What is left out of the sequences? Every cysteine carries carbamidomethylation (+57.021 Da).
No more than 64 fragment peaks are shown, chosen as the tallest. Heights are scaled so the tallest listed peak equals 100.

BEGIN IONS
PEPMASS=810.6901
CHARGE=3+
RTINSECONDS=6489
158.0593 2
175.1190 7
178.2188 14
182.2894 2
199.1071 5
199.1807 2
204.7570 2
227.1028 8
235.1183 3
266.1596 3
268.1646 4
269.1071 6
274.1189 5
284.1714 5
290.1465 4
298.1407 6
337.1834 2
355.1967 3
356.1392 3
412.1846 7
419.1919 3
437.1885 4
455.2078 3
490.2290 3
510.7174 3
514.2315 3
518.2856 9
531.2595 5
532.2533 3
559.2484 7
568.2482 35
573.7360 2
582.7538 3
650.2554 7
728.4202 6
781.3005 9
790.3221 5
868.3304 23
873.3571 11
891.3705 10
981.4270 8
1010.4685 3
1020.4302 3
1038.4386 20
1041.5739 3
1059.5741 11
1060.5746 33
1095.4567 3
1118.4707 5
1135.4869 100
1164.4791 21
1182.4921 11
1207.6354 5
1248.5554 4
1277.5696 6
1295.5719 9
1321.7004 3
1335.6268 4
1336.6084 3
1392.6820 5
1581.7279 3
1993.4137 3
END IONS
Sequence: MHSVN(deam)GYTFGSLPGLSMCAEDR
Confidence in the match: probable, 95%
Modified residues: deamidation on N5
Chemical formula: C102H156N28O35S3
Calculated monoisotopic mass: 2429.0450 Da
Precursor mass error: +1.4 ppm
Bonds covered: 17 of 21
Measured neutral mass: 2429.048 Da
Fragment matches:
* 175.1190 = y1
* 268.1646 = internal-LPG
* 269.1071 = b2
* 290.1465 = y2
* 355.1967 = internal-GSLP
* 356.1392 = b3
* 412.1846 = internal-YTF
* 419.1919 = y3
* 455.2078 = b4
* 490.2290 = y4
* 510.7174 = b9-H2O 2+
* 559.2484 = y10-H2O 2+
* 568.2482 = y10 2+
* 650.2554 = y5
* 781.3005 = y6
* 790.3221 = b7
* 868.3304 = y7
* 873.3571 = b8-H2O
* 891.3705 = b8
* 981.4270 = y8
* 1020.4302 = b9-H2O
* 1038.4386 = b9
* 1095.4567 = b10
* 1118.4707 = y10-NH3
* 1135.4869 = y10
* 1164.4791 = b11-H2O
* 1182.4921 = b11
* 1277.5696 = b12-H2O
* 1295.5719 = b12

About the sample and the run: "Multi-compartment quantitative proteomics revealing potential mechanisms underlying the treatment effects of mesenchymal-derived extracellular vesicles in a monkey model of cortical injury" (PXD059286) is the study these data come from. The sample was prepared from Macaca mulatta. Sample conditions: material: depleted plasma; health: cortical injury of primary motor cortex; time: 14 days after injury (before second infusion). The proteins had been digested by trypsin. Acquisition details: instrument Orbitrap Fusion Lumos, fragmentation HCD.